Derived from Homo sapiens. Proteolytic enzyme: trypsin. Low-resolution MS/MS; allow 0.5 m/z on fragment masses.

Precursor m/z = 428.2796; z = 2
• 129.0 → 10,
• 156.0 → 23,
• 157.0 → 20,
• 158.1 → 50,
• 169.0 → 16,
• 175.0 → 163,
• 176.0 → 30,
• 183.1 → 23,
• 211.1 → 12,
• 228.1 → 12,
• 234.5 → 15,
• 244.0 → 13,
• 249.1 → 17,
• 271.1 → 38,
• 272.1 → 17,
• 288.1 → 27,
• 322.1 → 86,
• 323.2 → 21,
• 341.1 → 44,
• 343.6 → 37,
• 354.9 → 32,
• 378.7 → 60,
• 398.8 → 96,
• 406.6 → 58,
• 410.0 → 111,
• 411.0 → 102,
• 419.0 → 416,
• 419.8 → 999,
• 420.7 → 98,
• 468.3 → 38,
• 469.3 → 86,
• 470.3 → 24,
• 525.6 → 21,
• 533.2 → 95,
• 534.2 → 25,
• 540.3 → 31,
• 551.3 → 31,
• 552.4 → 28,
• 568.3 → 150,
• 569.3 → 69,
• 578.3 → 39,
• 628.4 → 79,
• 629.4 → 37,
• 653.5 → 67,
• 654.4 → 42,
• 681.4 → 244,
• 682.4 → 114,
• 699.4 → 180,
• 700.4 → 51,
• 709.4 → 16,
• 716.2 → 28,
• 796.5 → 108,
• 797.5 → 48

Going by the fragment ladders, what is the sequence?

For the precursor at m/z 428.2796 in charge state 2+, the neutral mass is 854.545 Da.

Reading from the C-terminal end, the y series starts at water plus a proton (19.018):
y1 175.0: +156.0 = R
y2 288.1: +113.1 = L/I
y ion 628.4: +340.3 = a gap, not read here
y ion 699.4: +71.0 = A
End of the y ladder to MH+: 156.2 = R

Starting from a proton (1.007), the b series reads from the N-terminus:
b2 228.1: +227.1 = a gap that may be A + R, or K/Q + V, or L/I + N (this step gives no order)
b3 341.1: +113.0 = L/I
b4 469.3: +128.2 = K/Q
b5 568.3: +99.0 = V
b6 681.4: +113.1 = L/I
Difference between MH+ less water and the last b ion: 156.1 = R

The matched peptide reads RAIQVLR and has a calculated mass of 854.545 Da. The mass differences alone cannot distinguish L from I or K from Q.

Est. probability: 98%
Interpreted peaks: y1 +R (175.0); y2 +L (288.1); y5 +IQV (628.4); y6 +A (699.4); b2 +RA (228.1); b3 +I (341.1); b4 +Q (469.3); b5 +V (568.3); b6 +L (681.4); y1-NH3 (158.1); y2-NH3 (271.1); b2-NH3 (211.1); b5-NH3 (551.3); a1 (129.0); a6 (653.5); precursor-H2O^2 (419.0); b4+i (470.3); b5+i (569.3); y5+i (629.4); y6+i (700.4)